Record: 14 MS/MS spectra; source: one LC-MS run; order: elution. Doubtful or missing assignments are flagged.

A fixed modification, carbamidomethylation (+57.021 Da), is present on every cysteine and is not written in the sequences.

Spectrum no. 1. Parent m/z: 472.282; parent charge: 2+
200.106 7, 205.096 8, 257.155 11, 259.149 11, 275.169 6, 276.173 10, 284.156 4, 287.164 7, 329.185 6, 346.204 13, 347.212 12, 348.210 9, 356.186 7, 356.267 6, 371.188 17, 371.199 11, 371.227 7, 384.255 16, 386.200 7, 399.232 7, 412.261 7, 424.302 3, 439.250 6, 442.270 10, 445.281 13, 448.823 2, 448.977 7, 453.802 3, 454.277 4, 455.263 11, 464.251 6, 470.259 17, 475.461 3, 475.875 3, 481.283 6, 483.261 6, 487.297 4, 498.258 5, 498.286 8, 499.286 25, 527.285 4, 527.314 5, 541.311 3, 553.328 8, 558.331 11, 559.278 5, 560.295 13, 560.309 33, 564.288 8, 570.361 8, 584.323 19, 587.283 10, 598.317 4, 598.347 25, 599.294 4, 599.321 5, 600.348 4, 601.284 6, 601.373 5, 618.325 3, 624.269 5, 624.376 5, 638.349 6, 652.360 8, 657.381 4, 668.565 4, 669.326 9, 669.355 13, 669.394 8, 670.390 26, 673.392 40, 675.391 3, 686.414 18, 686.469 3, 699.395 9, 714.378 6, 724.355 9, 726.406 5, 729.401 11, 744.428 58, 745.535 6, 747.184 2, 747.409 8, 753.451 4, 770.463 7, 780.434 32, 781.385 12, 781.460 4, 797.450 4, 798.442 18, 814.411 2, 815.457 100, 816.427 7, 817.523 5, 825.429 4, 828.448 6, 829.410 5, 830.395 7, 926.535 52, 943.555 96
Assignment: KAALDVAQK
Certainty: high, 99%
Fragment assignments: y8 at 815.457, parent at 943.555, y7 at 744.428, y6 at 673.392, y5 at 560.309, b8-NH3 at 780.434, b6 at 598.347, b5 at 499.286, y8-NH3 at 798.442, b4 at 384.255, y3 at 346.204, y4 at 445.281, b7-NH3 at 652.360, b7 at 669.394, a6 at 570.361, b8²⁺ at 399.232, y3-NH3 at 329.185, a4 at 356.267, y2 at 275.169, b5-H2O at 481.283, y7-H2O at 726.406, b8 at 797.450

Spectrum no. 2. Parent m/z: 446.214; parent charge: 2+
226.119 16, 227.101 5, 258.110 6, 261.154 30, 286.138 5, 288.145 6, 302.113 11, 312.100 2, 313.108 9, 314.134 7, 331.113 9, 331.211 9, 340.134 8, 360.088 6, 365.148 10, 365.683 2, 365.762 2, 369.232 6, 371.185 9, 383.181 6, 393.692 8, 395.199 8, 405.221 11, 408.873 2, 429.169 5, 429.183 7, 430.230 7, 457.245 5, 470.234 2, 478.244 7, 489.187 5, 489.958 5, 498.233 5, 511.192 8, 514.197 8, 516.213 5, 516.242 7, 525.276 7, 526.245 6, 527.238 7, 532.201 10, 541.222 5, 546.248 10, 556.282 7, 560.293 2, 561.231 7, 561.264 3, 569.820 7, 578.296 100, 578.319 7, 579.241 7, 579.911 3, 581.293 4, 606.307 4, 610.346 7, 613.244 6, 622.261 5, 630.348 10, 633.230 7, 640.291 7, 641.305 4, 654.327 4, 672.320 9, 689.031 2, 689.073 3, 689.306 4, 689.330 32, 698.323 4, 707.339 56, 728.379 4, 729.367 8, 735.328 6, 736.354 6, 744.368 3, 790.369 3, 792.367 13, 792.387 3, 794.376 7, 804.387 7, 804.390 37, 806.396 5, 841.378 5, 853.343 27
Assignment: SPEMSVNK
Certainty: high, 99%
Fragment assignments: y5 at 578.296, y6 at 707.339, y7 at 804.390, y6-H2O at 689.330, y2 at 261.154, b5 at 532.201, b5-H2O at 514.197, y7-H2O²⁺ at 393.692, b3 at 314.134, y4-NH3 at 430.230, internal-PE at 227.101, a3 at 286.138, y5-NH3 at 561.264

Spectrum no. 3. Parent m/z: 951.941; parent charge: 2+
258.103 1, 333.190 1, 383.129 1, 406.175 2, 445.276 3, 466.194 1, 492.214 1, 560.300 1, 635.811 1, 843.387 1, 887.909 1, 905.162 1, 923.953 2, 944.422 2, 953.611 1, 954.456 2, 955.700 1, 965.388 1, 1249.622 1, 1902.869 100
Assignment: AGEFSYNETTDKDINAK
Certainty: fairly high, 90%
Fragment assignments: parent at 1902.869, y4 at 445.276, b5 at 492.214, y5 at 560.300, y15²⁺ at 887.909

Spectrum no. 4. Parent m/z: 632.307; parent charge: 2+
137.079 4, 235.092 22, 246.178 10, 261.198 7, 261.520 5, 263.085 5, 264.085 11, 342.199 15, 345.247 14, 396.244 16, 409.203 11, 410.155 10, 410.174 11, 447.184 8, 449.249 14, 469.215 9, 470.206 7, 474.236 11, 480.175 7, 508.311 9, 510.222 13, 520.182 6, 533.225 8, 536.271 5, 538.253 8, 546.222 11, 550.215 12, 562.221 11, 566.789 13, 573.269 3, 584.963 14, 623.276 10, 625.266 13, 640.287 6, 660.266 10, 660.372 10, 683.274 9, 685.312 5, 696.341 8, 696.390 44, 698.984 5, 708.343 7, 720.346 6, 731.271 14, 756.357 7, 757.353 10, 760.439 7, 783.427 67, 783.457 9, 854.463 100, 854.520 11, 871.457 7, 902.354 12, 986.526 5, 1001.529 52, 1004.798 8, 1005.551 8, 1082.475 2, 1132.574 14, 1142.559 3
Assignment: MMFASSTYVVK
Certainty: high, 99%
Fragment assignments: y8 at 854.463, y7 at 783.427, y9 at 1001.529, y6 at 696.390, a2 at 235.092, y3 at 345.247, y10 at 1132.574, y10²⁺ at 566.789, b5-H2O at 550.215, y2 at 246.178, b3 at 410.155, y4 at 508.311, b2 at 263.085

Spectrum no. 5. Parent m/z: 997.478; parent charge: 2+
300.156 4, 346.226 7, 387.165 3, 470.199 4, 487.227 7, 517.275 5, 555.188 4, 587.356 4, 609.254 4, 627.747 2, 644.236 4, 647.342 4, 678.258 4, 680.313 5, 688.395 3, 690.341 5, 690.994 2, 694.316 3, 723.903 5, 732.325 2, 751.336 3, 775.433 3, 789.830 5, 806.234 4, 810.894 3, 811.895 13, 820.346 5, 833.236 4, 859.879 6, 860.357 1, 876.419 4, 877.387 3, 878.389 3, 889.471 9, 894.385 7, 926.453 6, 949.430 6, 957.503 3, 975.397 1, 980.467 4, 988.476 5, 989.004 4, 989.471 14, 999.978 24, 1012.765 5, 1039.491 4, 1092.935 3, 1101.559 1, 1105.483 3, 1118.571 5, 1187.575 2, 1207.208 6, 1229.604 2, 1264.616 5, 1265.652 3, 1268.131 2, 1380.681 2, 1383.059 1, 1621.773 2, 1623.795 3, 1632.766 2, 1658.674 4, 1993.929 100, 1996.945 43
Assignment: ELMNQNFNNNSTEILGR
Certainty: fairly high, 90%
Fragment assignments: y8 at 889.471, parent-H2O²⁺ at 988.476, y11 at 1264.616, b4-H2O at 470.199, y15²⁺ at 876.419, y5 at 587.356, y7 at 775.433, y14²⁺ at 810.894, b7 at 877.387, b7 iso1 at 878.389, b9 at 1105.483, y6 at 688.395, b7-NH3 at 860.357

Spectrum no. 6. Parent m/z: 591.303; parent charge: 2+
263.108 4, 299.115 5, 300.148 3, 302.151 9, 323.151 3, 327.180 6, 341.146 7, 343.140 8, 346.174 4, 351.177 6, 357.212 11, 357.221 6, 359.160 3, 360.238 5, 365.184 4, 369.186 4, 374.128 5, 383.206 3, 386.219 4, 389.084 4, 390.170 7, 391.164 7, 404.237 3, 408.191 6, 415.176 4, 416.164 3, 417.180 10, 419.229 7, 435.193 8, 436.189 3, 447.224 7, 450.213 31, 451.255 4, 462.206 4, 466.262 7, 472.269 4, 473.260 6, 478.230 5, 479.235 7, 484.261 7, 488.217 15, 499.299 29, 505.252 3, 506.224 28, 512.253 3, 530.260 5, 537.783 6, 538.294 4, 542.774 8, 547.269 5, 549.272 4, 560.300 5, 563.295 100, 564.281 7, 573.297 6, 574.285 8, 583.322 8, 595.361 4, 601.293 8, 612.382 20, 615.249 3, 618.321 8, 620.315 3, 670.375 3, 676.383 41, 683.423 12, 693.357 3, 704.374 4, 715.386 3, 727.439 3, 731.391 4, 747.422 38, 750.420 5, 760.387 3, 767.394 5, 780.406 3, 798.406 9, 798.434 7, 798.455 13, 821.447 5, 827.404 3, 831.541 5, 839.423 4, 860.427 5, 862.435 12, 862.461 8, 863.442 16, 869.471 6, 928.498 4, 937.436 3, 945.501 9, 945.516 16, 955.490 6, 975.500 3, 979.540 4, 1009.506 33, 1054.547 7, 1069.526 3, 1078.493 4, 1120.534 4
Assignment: ATFDALLQM[Oxidation]R
Certainty: high, 99%
Fragment assignments: y4 at 563.295, y5 at 676.383, y6 at 747.422, y8 at 1009.506, y3 at 450.213, y4-CH4SO at 499.299, b5 at 506.224, y5-CH4SO at 612.382, y8-CH4SO at 945.516, b5-H2O at 488.217, y7 at 862.435, y6-CH4SO at 683.423, b4-H2O at 417.180, b3-H2O at 302.151, b6-H2O at 601.293, b4 at 435.193, internal-FDAL at 447.224, y8-CH4SO²⁺ at 473.260, a5 at 478.230, y9-NH3²⁺ at 547.269, y8²⁺ at 505.252

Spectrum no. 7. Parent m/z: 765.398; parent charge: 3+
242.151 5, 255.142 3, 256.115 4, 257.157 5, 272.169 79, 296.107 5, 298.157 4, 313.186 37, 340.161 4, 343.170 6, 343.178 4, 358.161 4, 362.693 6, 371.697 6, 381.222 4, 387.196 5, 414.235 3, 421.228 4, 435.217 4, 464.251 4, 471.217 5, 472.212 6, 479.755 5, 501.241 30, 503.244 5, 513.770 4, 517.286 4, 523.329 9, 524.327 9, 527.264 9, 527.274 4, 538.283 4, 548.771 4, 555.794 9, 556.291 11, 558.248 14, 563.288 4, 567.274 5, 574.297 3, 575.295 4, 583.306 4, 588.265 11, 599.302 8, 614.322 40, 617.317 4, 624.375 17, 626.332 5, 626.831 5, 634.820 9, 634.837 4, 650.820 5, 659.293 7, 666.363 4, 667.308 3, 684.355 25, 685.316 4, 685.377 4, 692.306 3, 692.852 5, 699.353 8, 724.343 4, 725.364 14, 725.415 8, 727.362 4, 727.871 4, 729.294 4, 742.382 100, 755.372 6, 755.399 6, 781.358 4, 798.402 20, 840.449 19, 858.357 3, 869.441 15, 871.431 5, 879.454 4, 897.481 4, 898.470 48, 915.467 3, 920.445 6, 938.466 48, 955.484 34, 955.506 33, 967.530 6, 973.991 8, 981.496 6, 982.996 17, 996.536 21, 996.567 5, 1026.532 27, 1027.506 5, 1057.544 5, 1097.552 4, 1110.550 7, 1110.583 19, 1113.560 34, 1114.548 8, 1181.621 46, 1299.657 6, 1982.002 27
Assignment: AGIAPLTTDGVNASAGGVQINDPR
Certainty: high, 99%
Fragment assignments: y6 at 742.382, y2 at 272.169, y9-NH3 at 938.466, y8 at 898.470, b13 at 1181.621, y5 at 614.322, b4 at 313.186, y11 at 1113.560, y9 at 955.506, y4 at 501.241, y10 at 1026.532, y20 at 1982.002, b11 at 996.536, b9 at 840.449, b12 at 1110.583, b7 at 624.375, y20-NH3²⁺ at 982.996, y6-NH3 at 725.364, b6 at 523.329, b8 at 725.415, y14²⁺ at 699.353, y6²⁺ at 371.697, y6-H2O²⁺ at 362.693, y3 at 387.196, internal-QIND at 471.217, b3 at 242.151, y7²⁺ at 421.228, b10-H2O at 879.454, y10²⁺ at 513.770, y11-NH3²⁺ at 548.771, y15²⁺ at 727.871, b10 at 897.481, y2-NH3 at 255.142

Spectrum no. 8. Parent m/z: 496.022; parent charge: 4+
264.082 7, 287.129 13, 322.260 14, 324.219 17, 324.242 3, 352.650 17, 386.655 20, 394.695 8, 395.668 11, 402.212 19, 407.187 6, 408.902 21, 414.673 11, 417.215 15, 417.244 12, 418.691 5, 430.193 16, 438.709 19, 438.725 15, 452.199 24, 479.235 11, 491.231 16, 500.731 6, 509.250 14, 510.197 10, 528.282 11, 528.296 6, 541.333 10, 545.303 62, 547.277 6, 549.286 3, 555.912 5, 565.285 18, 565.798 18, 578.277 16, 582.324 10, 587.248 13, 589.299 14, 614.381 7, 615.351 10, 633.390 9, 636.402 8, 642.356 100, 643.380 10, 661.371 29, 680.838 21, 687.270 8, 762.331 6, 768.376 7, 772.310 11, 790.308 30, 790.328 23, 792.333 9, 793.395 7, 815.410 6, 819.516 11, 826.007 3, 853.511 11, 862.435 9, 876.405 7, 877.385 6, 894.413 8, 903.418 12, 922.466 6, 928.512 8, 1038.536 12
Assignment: SNADQHHLLLPIPQIER
Certainty: fairly high, 90%
Fragment assignments: y5 at 642.356, y4 at 545.303, b8²⁺ at 452.199, b7 at 790.328, b7-H2O²⁺ at 386.655, b10²⁺ at 565.285, y2-NH3 at 287.129, y3 at 417.244, b8 at 903.418, b7-H2O at 772.310, b7²⁺ at 395.668, y4-NH3 at 528.282, a7 at 762.331

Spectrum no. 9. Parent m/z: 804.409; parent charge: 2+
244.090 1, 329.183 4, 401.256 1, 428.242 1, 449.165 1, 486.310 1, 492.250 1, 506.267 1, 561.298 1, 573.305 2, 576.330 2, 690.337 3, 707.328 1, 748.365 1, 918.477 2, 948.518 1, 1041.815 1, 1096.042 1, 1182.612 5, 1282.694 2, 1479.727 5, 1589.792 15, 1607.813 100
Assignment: KPLFNTTDYSFFK
Certainty: low, 60%
Fragment assignments: parent at 1607.813, y12 at 1479.727, b4 at 486.310

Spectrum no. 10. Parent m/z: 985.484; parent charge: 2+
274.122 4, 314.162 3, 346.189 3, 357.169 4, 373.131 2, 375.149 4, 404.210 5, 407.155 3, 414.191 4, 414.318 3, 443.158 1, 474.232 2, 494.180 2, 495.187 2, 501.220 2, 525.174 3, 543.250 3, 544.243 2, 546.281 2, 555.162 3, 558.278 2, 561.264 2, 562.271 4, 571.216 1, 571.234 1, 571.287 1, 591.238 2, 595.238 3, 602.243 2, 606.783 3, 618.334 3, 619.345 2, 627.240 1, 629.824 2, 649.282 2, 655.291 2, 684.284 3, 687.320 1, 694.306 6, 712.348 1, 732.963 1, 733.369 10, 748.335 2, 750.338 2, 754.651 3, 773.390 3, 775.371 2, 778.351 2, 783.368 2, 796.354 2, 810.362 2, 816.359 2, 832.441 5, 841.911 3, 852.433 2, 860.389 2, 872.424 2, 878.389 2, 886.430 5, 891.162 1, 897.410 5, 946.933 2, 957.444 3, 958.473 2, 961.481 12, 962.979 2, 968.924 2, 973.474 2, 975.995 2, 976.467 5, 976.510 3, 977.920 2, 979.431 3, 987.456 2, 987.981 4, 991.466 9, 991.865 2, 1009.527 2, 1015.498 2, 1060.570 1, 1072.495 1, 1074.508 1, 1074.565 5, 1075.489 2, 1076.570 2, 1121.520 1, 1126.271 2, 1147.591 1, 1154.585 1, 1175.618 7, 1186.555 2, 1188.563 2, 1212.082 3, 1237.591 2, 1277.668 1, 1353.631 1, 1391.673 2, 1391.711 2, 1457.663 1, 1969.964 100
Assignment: SLSSGFDTTLEVDQETLK
Certainty: high, 99%
Fragment assignments: parent at 1969.964, y8 at 961.481, y6 at 733.369, b10-H2O at 991.466, y10 at 1175.618, b7 at 694.306, parent-H2O²⁺ at 976.467, y7 at 832.441, y9 at 1074.565, b5-H2O at 414.191, y5 at 618.334, y15²⁺ at 841.911, internal-SGFD at 407.155, b9-H2O at 878.389, b6-H2O at 561.264, y11-H2O²⁺ at 629.824, b12 at 1237.591, y12 at 1391.673

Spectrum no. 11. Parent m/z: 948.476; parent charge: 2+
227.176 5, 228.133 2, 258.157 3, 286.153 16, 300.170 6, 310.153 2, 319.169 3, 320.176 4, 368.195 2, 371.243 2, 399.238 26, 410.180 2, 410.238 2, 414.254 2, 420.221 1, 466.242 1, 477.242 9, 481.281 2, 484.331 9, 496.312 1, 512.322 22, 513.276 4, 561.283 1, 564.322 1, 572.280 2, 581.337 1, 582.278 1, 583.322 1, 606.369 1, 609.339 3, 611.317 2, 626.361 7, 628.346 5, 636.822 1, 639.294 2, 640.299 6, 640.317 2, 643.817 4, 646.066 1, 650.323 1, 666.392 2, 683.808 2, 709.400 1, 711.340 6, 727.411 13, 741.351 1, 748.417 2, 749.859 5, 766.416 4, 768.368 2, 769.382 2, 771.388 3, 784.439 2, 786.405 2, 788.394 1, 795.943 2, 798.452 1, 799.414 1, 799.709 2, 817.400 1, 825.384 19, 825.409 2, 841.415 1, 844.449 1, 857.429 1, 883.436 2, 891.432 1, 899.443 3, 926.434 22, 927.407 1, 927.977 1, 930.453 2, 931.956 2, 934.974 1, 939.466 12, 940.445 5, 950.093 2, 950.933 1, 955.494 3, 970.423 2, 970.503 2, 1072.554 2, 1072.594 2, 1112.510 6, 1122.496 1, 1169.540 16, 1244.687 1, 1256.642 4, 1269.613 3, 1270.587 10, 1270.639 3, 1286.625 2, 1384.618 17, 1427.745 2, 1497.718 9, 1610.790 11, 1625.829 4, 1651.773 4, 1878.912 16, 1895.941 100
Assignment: VWLINTGWTGGAYGTGSR
Certainty: high, 99%
Fragment assignments: parent at 1895.941, b3 at 399.238, b4 at 512.322, y10 at 926.434, y9 at 825.384, y14 at 1384.618, b2 at 286.153, y12 at 1169.540, b6 at 727.411, parent-H2O²⁺ at 939.466, y16 at 1610.790, y13 at 1270.587, a4 at 484.331, y15 at 1497.718, y5 at 477.242, b5 at 626.361, y6 at 640.299, y11 at 1112.510, internal-WL at 300.170, y7 at 711.340, internal-LI at 227.176, b12 at 1256.642, b7-H2O at 766.416, b5-NH3 at 609.339, a2 at 258.157, y3 at 319.169, b8 at 970.503, internal-IN at 228.133, b7 at 784.439, y8 at 768.368, a3 at 371.243, y14-H2O²⁺ at 683.808, y4 at 420.221, b6-H2O at 709.400

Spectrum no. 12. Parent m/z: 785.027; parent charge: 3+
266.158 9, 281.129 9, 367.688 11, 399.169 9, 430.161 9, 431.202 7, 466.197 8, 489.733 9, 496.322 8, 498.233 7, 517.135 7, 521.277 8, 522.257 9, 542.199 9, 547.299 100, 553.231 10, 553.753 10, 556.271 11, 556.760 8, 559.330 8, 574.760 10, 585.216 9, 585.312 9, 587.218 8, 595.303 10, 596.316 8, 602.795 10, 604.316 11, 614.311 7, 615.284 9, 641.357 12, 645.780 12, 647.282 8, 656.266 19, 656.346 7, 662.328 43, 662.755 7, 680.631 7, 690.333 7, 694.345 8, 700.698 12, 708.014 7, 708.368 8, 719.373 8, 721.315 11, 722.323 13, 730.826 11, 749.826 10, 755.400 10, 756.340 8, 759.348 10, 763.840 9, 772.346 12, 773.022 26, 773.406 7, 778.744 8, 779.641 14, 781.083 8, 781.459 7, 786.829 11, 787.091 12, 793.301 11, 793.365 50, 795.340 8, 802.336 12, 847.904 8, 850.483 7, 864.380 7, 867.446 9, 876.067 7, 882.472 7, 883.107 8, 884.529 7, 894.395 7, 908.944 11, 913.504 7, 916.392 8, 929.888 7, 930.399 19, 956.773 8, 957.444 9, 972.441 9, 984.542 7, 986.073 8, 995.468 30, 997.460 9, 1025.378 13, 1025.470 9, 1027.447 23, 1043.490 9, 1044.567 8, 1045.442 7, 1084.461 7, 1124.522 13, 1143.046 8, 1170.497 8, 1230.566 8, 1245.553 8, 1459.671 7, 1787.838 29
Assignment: GLGEMNAEQLWETTMDPQFR
Certainty: fairly high, 90%
Fragment assignments: y4 at 547.299, y6 at 793.365, y5 at 662.328, y8 at 995.468, b9 at 930.399, b7-NH3 at 656.266, y9 at 1124.522, b8 at 802.336, y9-H2O²⁺ at 553.753, b10 at 1043.490, b10-H2O at 1025.470, y10-NH3²⁺ at 647.282, y8²⁺ at 498.233, b13 at 1459.671

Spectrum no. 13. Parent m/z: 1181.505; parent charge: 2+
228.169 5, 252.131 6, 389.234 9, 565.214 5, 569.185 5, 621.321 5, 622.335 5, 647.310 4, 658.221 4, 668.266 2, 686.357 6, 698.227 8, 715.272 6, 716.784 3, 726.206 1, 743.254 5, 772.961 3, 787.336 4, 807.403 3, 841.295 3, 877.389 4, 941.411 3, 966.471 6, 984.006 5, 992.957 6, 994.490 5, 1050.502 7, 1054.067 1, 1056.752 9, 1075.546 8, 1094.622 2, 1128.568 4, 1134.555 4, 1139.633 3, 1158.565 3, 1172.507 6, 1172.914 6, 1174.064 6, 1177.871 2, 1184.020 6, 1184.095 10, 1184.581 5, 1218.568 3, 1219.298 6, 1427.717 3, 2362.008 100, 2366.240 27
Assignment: MNYCSSPINNMGWWMTLEK
Certainty: fairly high, 90%
Fragment assignments: parent at 2362.008, y3 at 389.234, y8 at 1050.502, parent-H2O²⁺ at 1172.507, b4 at 569.185, y5 at 621.321, b6 at 743.254, y6 at 807.403, b6-NH3 at 726.206

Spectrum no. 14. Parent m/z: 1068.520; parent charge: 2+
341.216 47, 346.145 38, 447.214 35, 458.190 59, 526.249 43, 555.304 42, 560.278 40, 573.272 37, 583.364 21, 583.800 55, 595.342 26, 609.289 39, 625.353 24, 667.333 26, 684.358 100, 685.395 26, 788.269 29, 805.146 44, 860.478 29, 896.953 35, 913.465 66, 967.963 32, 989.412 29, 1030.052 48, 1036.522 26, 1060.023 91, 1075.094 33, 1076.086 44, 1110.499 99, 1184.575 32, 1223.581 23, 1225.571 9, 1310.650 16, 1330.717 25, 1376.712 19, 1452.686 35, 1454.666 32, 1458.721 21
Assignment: DVENILQTLGM[Oxidation]DLTDDSIK
Certainty: fairly high, 90%
Fragment assignments: b6 at 684.358, y10 at 1110.499, parent-NH3²⁺ at 1060.023, b8 at 913.465, b4 at 458.190, y16²⁺ at 896.953, y13 at 1452.686, b6-NH3 at 667.333, parent-CH4SO²⁺ at 1036.522, y11 at 1223.581, b13 at 1458.721

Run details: This sample is of Flavobacterium johnsoniae origin. Experimental condition: medium: CYE medium. The digest was prepared with trypsin. The measurements were made on timsTOF Pro.